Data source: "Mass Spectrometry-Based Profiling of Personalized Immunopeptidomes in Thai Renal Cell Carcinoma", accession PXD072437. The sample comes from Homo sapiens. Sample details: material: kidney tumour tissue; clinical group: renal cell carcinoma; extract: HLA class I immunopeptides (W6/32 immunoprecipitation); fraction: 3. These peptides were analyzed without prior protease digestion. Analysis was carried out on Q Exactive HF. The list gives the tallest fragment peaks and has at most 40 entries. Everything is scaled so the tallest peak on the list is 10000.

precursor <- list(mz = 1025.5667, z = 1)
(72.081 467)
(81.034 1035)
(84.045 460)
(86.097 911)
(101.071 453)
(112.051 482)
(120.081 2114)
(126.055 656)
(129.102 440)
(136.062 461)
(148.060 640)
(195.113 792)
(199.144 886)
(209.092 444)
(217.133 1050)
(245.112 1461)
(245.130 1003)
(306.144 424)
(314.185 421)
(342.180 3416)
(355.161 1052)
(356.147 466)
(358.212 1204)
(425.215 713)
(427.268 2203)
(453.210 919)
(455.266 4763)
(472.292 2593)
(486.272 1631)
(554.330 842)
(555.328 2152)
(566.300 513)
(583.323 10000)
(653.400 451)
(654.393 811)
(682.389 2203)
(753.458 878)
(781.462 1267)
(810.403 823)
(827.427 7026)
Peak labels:
y1	148.060
y2	245.112
b2	195.113
b5	486.272
b6	583.323
b7	682.389
b8	781.462
a6	555.328
a7	654.393
imm V	72.081
imm E-18	84.045
Match: PPPPPPVVPE [0.70]; else PESRIVVPE [0.25]
Different peptides fit this precursor.